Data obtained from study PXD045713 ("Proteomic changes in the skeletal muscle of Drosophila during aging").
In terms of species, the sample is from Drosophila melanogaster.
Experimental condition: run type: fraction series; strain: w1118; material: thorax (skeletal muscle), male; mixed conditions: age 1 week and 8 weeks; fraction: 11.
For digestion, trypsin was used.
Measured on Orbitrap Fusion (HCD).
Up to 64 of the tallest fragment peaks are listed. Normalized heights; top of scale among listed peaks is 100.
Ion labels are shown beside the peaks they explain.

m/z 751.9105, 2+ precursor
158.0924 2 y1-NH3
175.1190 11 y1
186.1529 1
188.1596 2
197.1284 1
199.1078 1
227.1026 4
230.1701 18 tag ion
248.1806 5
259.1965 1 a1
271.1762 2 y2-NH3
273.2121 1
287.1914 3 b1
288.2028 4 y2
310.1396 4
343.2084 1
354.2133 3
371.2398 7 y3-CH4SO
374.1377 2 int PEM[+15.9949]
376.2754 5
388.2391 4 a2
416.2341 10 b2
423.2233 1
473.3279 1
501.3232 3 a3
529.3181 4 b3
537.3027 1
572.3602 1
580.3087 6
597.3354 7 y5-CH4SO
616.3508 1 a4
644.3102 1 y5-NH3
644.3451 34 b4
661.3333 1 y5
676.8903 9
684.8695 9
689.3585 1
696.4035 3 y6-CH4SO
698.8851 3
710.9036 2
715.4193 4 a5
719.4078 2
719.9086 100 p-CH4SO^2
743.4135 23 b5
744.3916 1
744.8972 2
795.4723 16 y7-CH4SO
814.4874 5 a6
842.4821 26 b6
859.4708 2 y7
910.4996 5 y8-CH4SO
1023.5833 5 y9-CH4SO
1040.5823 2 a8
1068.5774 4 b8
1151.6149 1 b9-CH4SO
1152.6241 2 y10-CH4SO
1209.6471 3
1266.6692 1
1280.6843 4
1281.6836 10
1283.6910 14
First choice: [+229.1629]-GEIDVVPEM[+15.9949]LR
Estimated probability: 99%
Calculated monoisotopic mass: 1501.8013 Da
Mass error: +3.4 ppm
Explained intensity: 76%
Backbone bonds with an ion: 9 of 10
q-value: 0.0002
Precursor neutral mass: 1501.806 Da